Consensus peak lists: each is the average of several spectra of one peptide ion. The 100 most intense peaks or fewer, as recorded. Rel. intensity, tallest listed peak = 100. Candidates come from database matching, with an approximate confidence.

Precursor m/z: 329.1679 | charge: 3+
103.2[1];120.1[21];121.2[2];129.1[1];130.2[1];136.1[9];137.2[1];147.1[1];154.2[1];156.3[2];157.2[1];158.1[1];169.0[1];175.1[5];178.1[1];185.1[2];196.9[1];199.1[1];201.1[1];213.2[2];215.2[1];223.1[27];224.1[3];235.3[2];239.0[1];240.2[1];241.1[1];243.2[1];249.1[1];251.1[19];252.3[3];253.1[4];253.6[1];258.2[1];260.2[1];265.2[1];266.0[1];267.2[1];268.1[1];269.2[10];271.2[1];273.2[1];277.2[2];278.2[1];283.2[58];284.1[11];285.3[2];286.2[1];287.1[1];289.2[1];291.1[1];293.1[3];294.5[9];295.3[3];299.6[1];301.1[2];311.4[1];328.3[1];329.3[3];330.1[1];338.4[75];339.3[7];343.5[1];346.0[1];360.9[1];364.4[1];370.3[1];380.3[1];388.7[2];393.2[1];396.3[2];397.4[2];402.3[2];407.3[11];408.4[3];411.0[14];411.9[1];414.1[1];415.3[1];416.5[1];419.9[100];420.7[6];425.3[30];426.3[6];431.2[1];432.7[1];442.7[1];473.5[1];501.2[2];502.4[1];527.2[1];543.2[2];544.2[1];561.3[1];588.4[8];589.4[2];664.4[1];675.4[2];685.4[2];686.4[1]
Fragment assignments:
imm. F 120.1
imm. Y 136.1
y1 175.1
y3^2+ 213.2
a2 283.2
b2-H2O 293.1
y4^2+ 294.5
y5^2+ 338.4
y3-H2O 407.3
y3-H2O iso1 408.4
y6-H2O^2+ 411.0
y6^2+ 419.9
y3 425.3
y3 iso1 426.3
y4 588.4
y4 iso1 589.4
y5 675.4
Peptide call: FYSYLHR
Confidence: very strong
Calculated mass: 984.4818 Da | Share of listed intensity explained: 67% | Order not fixed by the main ion series: L5-H6

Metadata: The material is from Escherichia coli. Peptides were fragmented with CID. Fragment tolerance: 0.5 m/z.